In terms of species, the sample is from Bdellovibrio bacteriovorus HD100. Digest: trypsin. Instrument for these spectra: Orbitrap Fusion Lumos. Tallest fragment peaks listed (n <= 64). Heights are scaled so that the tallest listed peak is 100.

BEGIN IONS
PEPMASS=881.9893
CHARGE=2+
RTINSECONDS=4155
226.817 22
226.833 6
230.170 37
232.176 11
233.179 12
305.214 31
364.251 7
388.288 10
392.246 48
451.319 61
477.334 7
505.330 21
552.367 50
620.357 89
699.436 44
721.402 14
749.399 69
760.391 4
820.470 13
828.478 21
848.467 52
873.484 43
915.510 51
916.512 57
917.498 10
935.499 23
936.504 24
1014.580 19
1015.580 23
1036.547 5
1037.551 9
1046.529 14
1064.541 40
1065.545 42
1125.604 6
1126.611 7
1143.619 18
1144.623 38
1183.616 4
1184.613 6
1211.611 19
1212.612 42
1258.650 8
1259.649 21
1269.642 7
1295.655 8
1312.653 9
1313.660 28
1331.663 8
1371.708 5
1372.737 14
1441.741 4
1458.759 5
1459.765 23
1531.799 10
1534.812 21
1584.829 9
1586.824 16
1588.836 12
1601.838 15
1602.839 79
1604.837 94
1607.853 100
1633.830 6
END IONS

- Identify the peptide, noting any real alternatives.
  [TMTpro]-SLDEVSEFTK[TMTpro]
Probability: 99%
Alternative assignments: n/a

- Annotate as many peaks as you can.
  620.357 → b3
749.399 → b4
451.319 → y1
916.512 → y5 isotope
848.467 → b5
915.510 → y5
552.367 → y2
392.246 → b1
699.436 → y3
1065.545 → b7 isotope
1064.541 → b7
305.214 → intact tag
936.504 → b6 isotope
935.499 → b6
1015.580 → y6 isotope
505.330 → b2
828.478 → y4
1014.580 → y6
1211.611 → b8
1143.619 → y7
1046.529 → b7-H2O
721.402 → a4
820.470 → a5
1312.653 → b9
1258.650 → y8
1126.611 → y7-H2O isotope
477.334 → a2
364.251 → a1
1125.604 → y7-H2O
1184.613 → a8 isotope
1036.547 → a7
1183.616 → a8

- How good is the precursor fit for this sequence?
  The calculated value is m/z 881.9896, and the resulting error is -0.3 ppm.

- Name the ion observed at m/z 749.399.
  m/z 749.399 corresponds to b4, i.e. the first 4 residues (SLDE), charge 1+.